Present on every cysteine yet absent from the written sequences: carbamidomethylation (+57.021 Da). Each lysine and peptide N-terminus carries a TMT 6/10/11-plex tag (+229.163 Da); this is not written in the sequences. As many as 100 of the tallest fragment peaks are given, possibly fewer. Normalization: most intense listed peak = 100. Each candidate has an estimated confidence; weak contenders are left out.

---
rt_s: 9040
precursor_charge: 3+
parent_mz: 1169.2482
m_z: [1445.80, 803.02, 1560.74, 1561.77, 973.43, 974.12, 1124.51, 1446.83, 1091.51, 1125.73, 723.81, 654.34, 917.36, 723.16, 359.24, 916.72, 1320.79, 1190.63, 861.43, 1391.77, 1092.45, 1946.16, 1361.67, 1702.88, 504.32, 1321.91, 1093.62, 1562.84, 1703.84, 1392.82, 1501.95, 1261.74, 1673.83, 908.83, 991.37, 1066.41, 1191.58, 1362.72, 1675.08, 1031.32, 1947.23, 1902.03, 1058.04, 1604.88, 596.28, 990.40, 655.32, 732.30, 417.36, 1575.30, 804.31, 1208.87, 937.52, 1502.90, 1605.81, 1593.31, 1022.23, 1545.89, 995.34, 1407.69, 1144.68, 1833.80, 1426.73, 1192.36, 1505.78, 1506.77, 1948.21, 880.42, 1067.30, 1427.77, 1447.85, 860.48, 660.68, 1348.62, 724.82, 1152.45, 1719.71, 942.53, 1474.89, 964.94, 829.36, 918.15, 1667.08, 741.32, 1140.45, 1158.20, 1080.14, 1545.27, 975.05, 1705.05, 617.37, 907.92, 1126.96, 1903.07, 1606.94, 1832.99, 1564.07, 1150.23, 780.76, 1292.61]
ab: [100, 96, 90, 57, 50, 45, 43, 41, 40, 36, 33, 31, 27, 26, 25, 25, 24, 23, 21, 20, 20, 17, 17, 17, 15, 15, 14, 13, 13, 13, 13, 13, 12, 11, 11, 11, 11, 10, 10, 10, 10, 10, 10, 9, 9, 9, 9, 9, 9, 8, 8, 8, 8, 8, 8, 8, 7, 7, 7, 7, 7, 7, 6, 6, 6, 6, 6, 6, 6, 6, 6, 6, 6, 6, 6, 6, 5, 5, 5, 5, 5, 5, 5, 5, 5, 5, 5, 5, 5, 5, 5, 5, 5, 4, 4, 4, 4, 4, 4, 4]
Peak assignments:
y3 417.36
y4 504.32
y5 617.37
y6 732.30
y7 861.43
y8 990.40
y9 1091.51
y10 1190.63
y10^2 596.28
y11 1261.74
y12 1348.62
y13 1445.80
y13^2 723.81
y14 1560.74
y15 1673.83
y17 1902.03
y19^2 1058.04
y26^2 1426.73
b1 359.24
b4 654.34
b6 880.42
b8 1124.51
b10 1320.79
b11 1391.77
b12 1505.78
b13 1604.88
b13^2 803.02
b14 1719.71
b15 1832.99
b15^2 917.36
b16 1946.16
b16^2 973.43
b17^2 1031.32
b26^2 1501.95
b27^2 1545.27
y17-18^2 942.53
b14-17 1702.88
b17-18^2 1022.23
b4 iso1 655.32
y9 iso1 1092.45
b10 iso1 1321.91
b11 iso1 1392.82
y13 iso1 1446.83
b12 iso1 1506.77
y14 iso1 1561.77
b13 iso1 1605.81
b14-17 iso1 1703.84
y17 iso1 1903.07
b16 iso1 1947.23
Putative peptide: EPPTPEDEPVANVDLLDPSAVTEEDLSLER
Estimated probability: 0.99
Close rivals: -
Molecular formula: C148[13C]4H242N35[15N]O58
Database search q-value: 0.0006
Source protein: Sphingolipid transporter (PAPYR_5723, A0ABQ8UJC6)
Location: 356-385
Organism: Paratrimastix pyriformis
Precursor neutral mass: 3504.723 Da
Residues whose order the peaks leave open: P2-T4, P5-E6, D7-E8, P9-V10, L28-R30

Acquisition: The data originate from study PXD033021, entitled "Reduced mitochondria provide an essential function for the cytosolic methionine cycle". Taxon: Paratrimastix pyriformis. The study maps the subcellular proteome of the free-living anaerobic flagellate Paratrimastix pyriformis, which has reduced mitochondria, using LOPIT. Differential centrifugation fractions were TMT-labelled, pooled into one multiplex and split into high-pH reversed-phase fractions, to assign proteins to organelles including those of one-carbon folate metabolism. The sample: material: cells; tmt channels: differential centrifugation subcellular fractions (LOPIT). Digestion was done with trypsin. Instrument and fragmentation method: Orbitrap Fusion, CID. MS2 resolution: low (0.5 m/z tolerance).